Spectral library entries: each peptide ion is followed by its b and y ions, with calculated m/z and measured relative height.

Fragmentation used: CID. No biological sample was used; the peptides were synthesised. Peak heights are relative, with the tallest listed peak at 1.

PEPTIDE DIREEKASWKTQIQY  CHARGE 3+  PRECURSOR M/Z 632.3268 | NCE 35
[793.420,1.000] "b13++"
[857.450,0.791] "b14++"
[780.425,0.335] "y6"
[622.325,0.300] "b10++"
[736.878,0.300] "b12++"
[562.790,0.278] "y9++"
[558.278,0.196] "b9++"
[551.282,0.188] "y4"
[771.400,0.154] "b6"
[527.272,0.133] "y8++"
[514.262,0.129] "b4"
[643.305,0.115] "b5"
[421.722,0.100] "b7++"
[310.140,0.098] "y2"
[966.504,0.067] "y7"
[833.931,0.060] "y13++"
[672.849,0.053] "b11++"
[423.224,0.051] "y3"
[386.203,0.049] "b6++"
[465.238,0.043] "b8++"
[842.437,0.037] "b7"
[755.880,0.036] "y12++"
[182.081,0.034] "y1"
[1053.536,0.033] "y8"
[229.118,0.032] "b2"
[691.359,0.032] "y11++"
[483.756,0.031] "y7++"
[652.330,0.031] "y5"
[385.219,0.030] "b3"
[929.469,0.024] "b8"
[1115.548,0.020] "b9"
[890.473,0.019] "y14++"
[1124.573,0.017] "y9"
[322.156,0.009] "b5++"
[1243.643,0.007] "b10"
[193.113,0.002] "b3++"
[1472.749,0.002] "b12"
[1344.691,0.001] "b11"

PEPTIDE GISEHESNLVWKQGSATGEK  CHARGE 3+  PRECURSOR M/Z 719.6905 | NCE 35
[653.289,1.000] "b6"
[885.942,0.527] "y16++"
[993.979,0.491] "y18++"
[817.413,0.377] "y15++"
[1066.516,0.347] "b10"
[777.374,0.331] "y8"
[649.315,0.303] "y7"
[1091.548,0.240] "y10"
[967.448,0.240] "b9"
[546.278,0.236] "y10++"
[752.891,0.178] "y14++"
[905.469,0.177] "y9"
[950.463,0.151] "y17++"
[826.905,0.147] "b15++"
[754.878,0.138] "b13++"
[592.294,0.134] "y6"
[1252.596,0.133] "b11"
[524.246,0.111] "b5"
[941.458,0.100] "b18++"
[626.801,0.097] "b11++"
[854.364,0.080] "b8"
[453.238,0.070] "y9++"
[484.228,0.068] "b9++"
[505.262,0.063] "y5"
[595.812,0.062] "y11++"
[434.225,0.060] "y4"
[1190.616,0.051] "y11"
[783.389,0.044] "b14++"
[276.155,0.043] "y2"
[258.145,0.043] "b3"
[389.190,0.041] "y8++"
[333.177,0.040] "y3"
[652.354,0.037] "y12++"
[912.947,0.032] "b17++"
[740.321,0.029] "b7"
[1380.691,0.029] "b12"
[1050.521,0.028] "y19++"
[325.161,0.018] "y7++"
[370.664,0.017] "b7++"
[387.187,0.016] "b4"
[533.762,0.015] "b10++"
[327.148,0.010] "b6++"
[1504.775,0.008] "y14"
[296.650,0.006] "y6++"
[1508.749,0.006] "b13"

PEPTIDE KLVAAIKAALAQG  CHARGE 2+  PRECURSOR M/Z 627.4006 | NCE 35
[589.885,1.000] "b12++"
[596.413,0.809] "b6"
[1050.703,0.664] "b11"
[1012.615,0.590] "y11"
[913.547,0.483] "y10"
[979.666,0.456] "b10"
[483.329,0.396] "b5"
[771.472,0.396] "y8"
[658.388,0.385] "y7"
[842.509,0.355] "y9"
[866.582,0.353] "b9"
[1125.699,0.323] "y12"
[341.255,0.212] "b3"
[412.292,0.206] "b4"
[724.508,0.151] "b7"
[795.545,0.146] "b8"
[563.353,0.134] "y12++"
[275.135,0.130] "y3"
[525.855,0.126] "b11++"
[204.098,0.116] "y2"
[242.186,0.095] "b2"
[530.293,0.094] "y6"
[388.219,0.073] "y4"
[490.337,0.054] "b10++"
[459.256,0.046] "y5"
[386.240,0.018] "y8++"
[398.276,0.018] "b8++"
[433.795,0.017] "b9++"
[457.277,0.015] "y10++"

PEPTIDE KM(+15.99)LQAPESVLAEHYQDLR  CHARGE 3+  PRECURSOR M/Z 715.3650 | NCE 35
[928.946,1.000] "b16++"
[694.352,0.561] "y5"
[288.203,0.327] "y2"
[1008.496,0.163] "y17++"
[814.407,0.106] "y14++"
[814.413,0.106] "b7"
[934.979,0.094] "y16++"
[831.411,0.067] "y6"
[1031.490,0.064] "y8"
[778.889,0.058] "y13++"
[960.453,0.057] "y7"
[878.437,0.047] "y15++"
[588.317,0.043] "b5"
[657.342,0.042] "b12++"
[807.403,0.030] "b14++"
[725.872,0.029] "b13++"
[1313.677,0.029] "b12"
[1000.513,0.028] "b9"
[416.209,0.026] "y6++"
[531.289,0.026] "y4"
[665.841,0.025] "y11++"
[985.488,0.025] "b17++"
[1144.575,0.023] "y9"
[871.433,0.022] "b15++"
[572.791,0.021] "y9++"
[557.302,0.019] "b10++"
[389.222,0.019] "b3"
[1113.597,0.019] "b10"
[517.280,0.016] "b4"
[622.325,0.015] "y10++"
[901.445,0.012] "b8"
[516.249,0.011] "y8++"
[403.230,0.010] "y3"
[1184.634,0.010] "b11"
[1556.770,0.008] "y13"
[276.138,0.008] "b2"
[685.370,0.008] "b6"
[592.821,0.007] "b11++"
[451.226,0.007] "b8++"
[480.730,0.007] "y7++"
[730.362,0.007] "y12++"
[343.189,0.005] "b6++"
[259.144,0.003] "b4++"
[266.148,0.003] "y4++"
[1243.643,0.002] "y10"
[1330.675,0.002] "y11"
[1627.807,0.002] "y14"
[1450.736,0.002] "b13"
[1459.718,0.001] "y12"

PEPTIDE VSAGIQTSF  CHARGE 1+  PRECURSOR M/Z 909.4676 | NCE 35
[723.367,1.000] "y7"
[744.389,0.991] "b8"
[556.309,0.728] "b6"
[482.225,0.692] "y4"
[657.357,0.651] "b7"
[428.250,0.252] "b5"
[595.309,0.138] "y5"
[810.399,0.118] "y8"
[652.330,0.096] "y6"
[315.166,0.043] "b4"
[354.166,0.021] "y3"
[253.118,0.003] "y2"

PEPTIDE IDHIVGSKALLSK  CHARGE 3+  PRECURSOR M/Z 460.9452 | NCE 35
[576.859,1.000] "y11++"
[451.787,0.951] "y9++"
[634.372,0.821] "y12++"
[659.445,0.497] "y6"
[508.329,0.228] "y10++"
[531.350,0.208] "y5"
[366.177,0.127] "b3"
[229.118,0.112] "b2"
[578.330,0.110] "b5"
[574.345,0.084] "b11++"
[425.743,0.078] "b8++"
[617.861,0.068] "b12++"
[722.383,0.068] "b7"
[234.145,0.065] "y2"
[347.229,0.062] "y3"
[330.226,0.055] "y6++"
[635.351,0.054] "b6"
[902.567,0.048] "y9"
[479.261,0.048] "b4"
[517.803,0.047] "b10++"
[803.499,0.032] "y8"
[746.477,0.024] "y7"
[147.113,0.024] "y1"
[289.668,0.020] "b5++"
[318.179,0.019] "b6++"
[240.134,0.019] "b4++"
[1015.651,0.013] "y10"
[921.515,0.013] "b9"
[266.179,0.010] "y5++"
[174.118,0.009] "y3++"
[850.478,0.008] "b8"
[1034.599,0.005] "b10"

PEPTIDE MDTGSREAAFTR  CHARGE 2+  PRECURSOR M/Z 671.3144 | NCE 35
[548.281,1.000] "y10++"
[565.309,0.040] "y5"
[694.352,0.025] "y6"
[1066.462,0.018] "b10"
[777.320,0.017] "b7"
[1167.510,0.017] "b11"
[919.394,0.014] "b9"
[494.272,0.014] "y4"
[648.277,0.013] "b6"
[423.235,0.010] "y3"
[848.357,0.007] "b8"
[605.794,0.006] "y11++"
[497.757,0.006] "y9++"
[276.167,0.005] "y2"
[469.246,0.004] "y8++"
[460.201,0.004] "b9++"
[247.075,0.003] "b2"
[425.730,0.003] "y7++"
[424.682,0.003] "b8++"
[584.259,0.002] "b11++"
[348.122,0.002] "b3"
[533.735,0.002] "b10++"
[405.144,0.001] "b4"
[850.453,0.001] "y7"
[492.176,0.001] "b5"
[389.163,0.001] "b7++"
[1095.554,0.001] "y10"
[937.485,0.001] "y8"
[994.506,0.001] "y9"
[1210.581,0.001] "y11"

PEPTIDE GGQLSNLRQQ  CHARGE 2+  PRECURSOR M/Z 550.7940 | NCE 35
[745.395,1.000] "y6"
[431.236,0.639] "y3"
[658.363,0.636] "y5"
[954.512,0.532] "b9"
[826.453,0.485] "b8"
[858.479,0.328] "y7"
[477.759,0.292] "b9++"
[544.320,0.248] "y4"
[243.109,0.244] "b3"
[443.225,0.226] "b5"
[356.193,0.212] "b4"
[670.352,0.193] "b7"
[522.283,0.187] "y9++"
[493.773,0.156] "y8++"
[275.135,0.103] "y2"
[429.743,0.069] "y7++"
[557.268,0.030] "b6"
[373.201,0.019] "y6++"
[986.538,0.011] "y8"

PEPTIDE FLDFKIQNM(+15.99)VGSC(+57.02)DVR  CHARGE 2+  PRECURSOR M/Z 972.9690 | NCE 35
[785.379,1.000] "y13++"
[1294.588,0.780] "y11"
[1181.504,0.752] "y10"
[693.298,0.605] "y6"
[1671.750,0.583] "b14"
[764.434,0.453] "b6"
[1053.445,0.413] "y9"
[842.893,0.341] "y14++"
[792.367,0.326] "y7"
[892.493,0.234] "b7"
[1252.639,0.217] "b10"
[939.402,0.199] "y8"
[711.845,0.168] "y12++"
[376.187,0.161] "b3"
[651.350,0.130] "b5"
[636.277,0.130] "y5"
[523.255,0.115] "b4"
[1006.536,0.104] "b8"
[274.187,0.102] "y2"
[1422.683,0.090] "y12"
[1153.571,0.079] "b9"
[1770.819,0.075] "b15"
[1309.661,0.067] "b11"
[549.245,0.064] "y4"
[899.435,0.049] "y15++"
[1396.693,0.048] "b12"
[389.214,0.044] "y3"
[1556.724,0.026] "b13"
[1684.778,0.020] "y14"
[655.334,0.016] "b11++"
[836.379,0.016] "b14++"
[1569.751,0.011] "y13"
[470.205,0.010] "y8++"
[591.255,0.008] "y10++"
[647.798,0.006] "y11++"
[527.226,0.005] "y9++"
[577.289,0.005] "b9++"
[1797.862,0.004] "y15"

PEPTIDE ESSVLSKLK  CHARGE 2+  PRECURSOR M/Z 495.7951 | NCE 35
[588.408,1.000] "y5"
[475.324,0.784] "y4"
[431.274,0.409] "y8++"
[774.508,0.372] "y7"
[388.292,0.307] "y3"
[844.477,0.176] "b8"
[687.476,0.171] "y6"
[260.197,0.121] "y2"
[217.082,0.058] "b2"
[147.113,0.053] "y1"
[403.182,0.042] "b4"
[304.114,0.042] "b3"
[422.742,0.035] "b8++"
[516.266,0.034] "b5"
[731.393,0.033] "b7"
[344.242,0.023] "y6++"
[861.540,0.022] "y8"
[603.298,0.015] "b6"
[294.708,0.007] "y5++"
[366.200,0.006] "b7++"
[238.166,0.001] "y4++"

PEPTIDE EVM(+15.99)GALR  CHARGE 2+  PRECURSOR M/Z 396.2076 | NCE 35
[416.262,1.000] "y4"
[288.203,0.981] "y2"
[282.152,0.578] "y5++"
[175.119,0.403] "y1"
[359.240,0.274] "y3"
[563.297,0.193] "y5"
[376.154,0.097] "b3"
[617.296,0.064] "b6"
[229.118,0.057] "b2"
[331.686,0.016] "y6++"
[504.212,0.009] "b5"
[662.365,0.009] "y6"
[433.175,0.007] "b4"

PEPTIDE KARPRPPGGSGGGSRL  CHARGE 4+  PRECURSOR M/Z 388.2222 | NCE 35
[375.235,1.000] "y3"
[432.257,0.570] "y4"
[531.302,0.415] "b11++"
[236.154,0.314] "b6+++"
[489.278,0.276] "y5"
[373.544,0.260] "b12+++"
[374.191,0.260] "y9++"
[502.791,0.243] "b10++"
[354.537,0.220] "b11+++"
[245.143,0.208] "y5++"
[273.653,0.184] "y6++"
[216.632,0.179] "y4++"
[559.812,0.174] "b12++"
[450.916,0.149] "y14+++"
[335.530,0.135] "b10+++"
[474.596,0.114] "y15+++"
[546.299,0.112] "y6"
[459.275,0.093] "b9++"
[288.203,0.070] "y2"
[356.240,0.065] "b3"
[392.551,0.047] "b13+++"
[473.596,0.047] "b15+++"
[588.323,0.039] "b13++"
[471.244,0.036] "y11++"
[317.169,0.032] "y7++"
[188.121,0.029] "y3++"
[132.102,0.020] "y1"
[430.764,0.019] "b8++"
[227.150,0.012] "b4++"
[597.821,0.008] "y13++"
[306.519,0.006] "b9+++"
[305.201,0.004] "b5++"
[453.293,0.003] "b4"
[421.562,0.003] "b14+++"
[398.883,0.002] "y13+++"
[633.331,0.001] "y7"
[287.512,0.001] "b8+++"
[609.394,0.001] "b5"
[706.447,0.001] "b6"
[353.727,0.001] "b6++"
[549.294,0.001] "y12++"
[690.353,0.001] "y8"
[200.139,0.001] "b2"
[203.803,0.001] "b5+++"
[151.769,0.001] "b4+++"
[860.521,0.001] "b8"
[675.871,0.001] "y14++"
[917.543,0.001] "b9"

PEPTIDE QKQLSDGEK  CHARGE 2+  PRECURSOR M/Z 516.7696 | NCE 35
[498.303,1.000] "b4"
[776.378,0.248] "y7"
[886.427,0.194] "b8"
[443.717,0.148] "b8++"
[388.693,0.140] "y7++"
[535.236,0.132] "y5"
[276.155,0.121] "y2"
[385.219,0.107] "b3"
[904.473,0.066] "y8"
[648.320,0.056] "y6"
[379.196,0.048] "b7++"
[700.362,0.035] "b6"
[448.204,0.033] "y4"
[585.336,0.024] "b5"
[757.384,0.021] "b7"